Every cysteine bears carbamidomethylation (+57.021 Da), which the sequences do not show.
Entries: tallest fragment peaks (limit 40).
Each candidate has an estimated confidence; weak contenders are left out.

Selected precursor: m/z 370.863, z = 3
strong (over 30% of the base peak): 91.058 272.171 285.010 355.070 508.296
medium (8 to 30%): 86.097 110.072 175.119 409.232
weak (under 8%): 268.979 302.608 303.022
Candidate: M(ox)GADIVVHPR
Reliability: 90%
Modified residues: oxidation on M1
Theoretical neutral mass: 1109.5652 Da
Precursor neutral mass: 1109.567 Da
Order not fixed by the main ion series: M1-V6
Peak identities: 86.097: immonium L/I, 110.072: immonium H, 175.119: y1+, 272.171: y2+, 409.232: y3+, 508.296: y4+

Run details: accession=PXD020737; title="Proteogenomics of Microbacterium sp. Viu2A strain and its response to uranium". The analysed material came from Microbacterium sp. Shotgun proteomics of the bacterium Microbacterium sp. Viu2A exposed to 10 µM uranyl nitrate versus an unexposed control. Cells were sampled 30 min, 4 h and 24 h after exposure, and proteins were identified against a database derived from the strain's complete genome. Experimental condition: strain: Viu2A. Proteolysis was carried out with trypsin. Acquisition instrument: Q Exactive HF.